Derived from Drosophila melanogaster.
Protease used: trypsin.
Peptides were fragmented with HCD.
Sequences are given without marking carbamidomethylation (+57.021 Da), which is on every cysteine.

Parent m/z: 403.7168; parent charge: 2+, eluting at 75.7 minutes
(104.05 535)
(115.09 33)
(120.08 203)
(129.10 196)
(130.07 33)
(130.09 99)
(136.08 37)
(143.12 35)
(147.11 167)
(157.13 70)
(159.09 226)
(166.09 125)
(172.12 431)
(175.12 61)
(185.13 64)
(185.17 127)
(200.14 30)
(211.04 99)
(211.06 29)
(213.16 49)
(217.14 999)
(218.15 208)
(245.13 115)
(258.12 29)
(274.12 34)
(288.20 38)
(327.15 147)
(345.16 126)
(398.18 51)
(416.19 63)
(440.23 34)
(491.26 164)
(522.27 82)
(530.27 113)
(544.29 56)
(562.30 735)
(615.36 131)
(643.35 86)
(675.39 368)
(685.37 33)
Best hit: MLASWAK, very strong
Mods: none
Monoisotopic mass: 805.4156 Da
Mass error: +4.2 ppm
Matched intensity: 71%
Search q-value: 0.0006
Neutral mass: 805.419 Da
Order not shown by the fragments: S4-W5
Interpreted peaks: Imm-M 104.05 | y1-H2O 129.10 | y1-NH3 130.09 | y1 147.11 | int. LA-CO 157.13 | Imm-W 159.09 | int. LA 185.13 | y2-H2O 200.14 | a2 217.14 | y2 218.15 | b2 245.13 | int. WA 258.12 | int. SW 274.12 | int. ASW-H2O 327.15 | int. ASW 345.16 | int. ASWA 416.19 | y4 491.26 | y5-H2O 544.29 | y5 562.30 | y6 675.39